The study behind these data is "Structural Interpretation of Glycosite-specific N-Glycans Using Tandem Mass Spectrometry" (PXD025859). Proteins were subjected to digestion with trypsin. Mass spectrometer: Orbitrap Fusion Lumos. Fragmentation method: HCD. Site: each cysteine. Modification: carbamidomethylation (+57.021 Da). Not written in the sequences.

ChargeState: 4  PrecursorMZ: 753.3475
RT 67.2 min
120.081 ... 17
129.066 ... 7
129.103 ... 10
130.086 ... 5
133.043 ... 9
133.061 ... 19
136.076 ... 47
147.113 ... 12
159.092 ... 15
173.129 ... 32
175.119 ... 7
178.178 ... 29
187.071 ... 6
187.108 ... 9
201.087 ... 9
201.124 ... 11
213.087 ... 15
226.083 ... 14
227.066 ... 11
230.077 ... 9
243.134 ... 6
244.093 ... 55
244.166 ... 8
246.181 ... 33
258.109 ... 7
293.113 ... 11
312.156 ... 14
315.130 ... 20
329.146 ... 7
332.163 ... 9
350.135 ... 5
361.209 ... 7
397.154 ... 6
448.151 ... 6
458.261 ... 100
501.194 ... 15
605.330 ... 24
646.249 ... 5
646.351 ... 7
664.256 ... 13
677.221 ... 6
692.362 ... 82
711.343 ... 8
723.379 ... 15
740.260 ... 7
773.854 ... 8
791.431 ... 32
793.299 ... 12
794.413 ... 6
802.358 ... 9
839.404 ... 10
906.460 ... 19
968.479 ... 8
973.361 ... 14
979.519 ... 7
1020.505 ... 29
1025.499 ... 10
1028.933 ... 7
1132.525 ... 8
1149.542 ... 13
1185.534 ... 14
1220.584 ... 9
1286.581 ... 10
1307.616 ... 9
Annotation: {"129.103": "y1-H2O", "130.086": "y1-NH3", "133.043": "imm C(cam)", "136.076": "imm Y", "147.113": "y1", "173.129": "a2", "201.124": "b2", "244.166": "y2", "332.163": "b3", "711.343": "y6", "773.854": "y13^2+", "802.358": "y14^2+", "839.404": "y7", "1025.499": "y9", "1185.534": "y10", "1286.581": "y11"}
Best hit: SIMIQNVDVYDEGPYTCSVQTDNHPK, 90%
Mods: only the fixed ones | Molecular formula: C128H196N34O46S2 | Monoisotopic mass: 3009.3484 Da | Precursor error: +4.1 ppm | Intensity explained: 21% | Neutral mass: 3009.361 Da | Order not fixed by the main ion series: S1-I2, I4-E12, P14-Y15, S18-V19, T21-H24